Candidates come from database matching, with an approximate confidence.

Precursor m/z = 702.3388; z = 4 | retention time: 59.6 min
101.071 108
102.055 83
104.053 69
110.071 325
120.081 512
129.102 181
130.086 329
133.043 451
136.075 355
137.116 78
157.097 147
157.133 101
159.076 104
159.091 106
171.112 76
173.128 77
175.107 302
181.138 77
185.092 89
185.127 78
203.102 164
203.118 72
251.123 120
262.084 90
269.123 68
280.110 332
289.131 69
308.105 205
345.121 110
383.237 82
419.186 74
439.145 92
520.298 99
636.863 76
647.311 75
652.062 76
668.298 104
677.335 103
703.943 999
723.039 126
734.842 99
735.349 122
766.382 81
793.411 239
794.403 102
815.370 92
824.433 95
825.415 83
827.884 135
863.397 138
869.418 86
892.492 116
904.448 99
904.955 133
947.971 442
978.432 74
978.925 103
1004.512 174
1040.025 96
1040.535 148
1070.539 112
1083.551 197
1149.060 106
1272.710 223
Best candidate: TTC(+57.02)FMSAISC(+57.02)SC(+57.02)KPGLLVC(+57.02)LHHVK - 0.99
Modifications: carbamidomethylation on C3, carbamidomethylation on C10, carbamidomethylation on C12 and carbamidomethylation on C19 | Formula: C119H196N34O34S5 | Precursor mass error: +0.1 ppm | Share of listed intensity explained: 50% | Backbone bonds with an ion: 13 of 23 | Source protein: Lysine-specific demethylase 5B (KDM5B, Q9UGL1) | Protein positions: 697-720 | Protein's organism: Homo sapiens | Measured neutral mass: 2805.326 Da | Order not shown by the fragments: C3-F4, S11-K13, P14-L17, C19-L20, H22-K24
Annotated peaks: 104.053 -> immonium M, 110.071 -> immonium H, 120.081 -> immonium F, 129.102 -> y1-H2O, 130.086 -> y1-NH3, 133.043 -> immonium C(cam), 175.107 -> a2, 185.092 -> b2-H2O, 203.102 -> b2, 345.121 -> b3-H2O, 383.237 -> y3, 439.145 -> C(+57.02)FM internal, 520.298 -> y4, 636.863 -> y11++, 766.382 -> y20+++, 793.411 -> y6, 824.433 -> y14++, 892.492 -> y7, 904.448 -> y15++, 904.955 -> y15++ M+1, 947.971 -> y16++, 1004.512 -> y17++, 1040.025 -> y18++, 1040.535 -> y18++ M+1, 1083.551 -> y19++, 1149.060 -> y20++, 1272.710 -> y11

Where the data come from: Organism(s): Homo sapiens. Sample details: extract: diGly (K-epsilon-GG) ubiquitin remnant enrichment; method: triplex SILAC (light/medium/heavy), basic reversed-phase fractionation, Q Exactive; silac mix: light lenalidomide 1 uM, medium lenalidomide 0.1 uM, heavy DMSO; fraction: 8. Digestion enzyme: trypsin. The fragmentation method was HCD.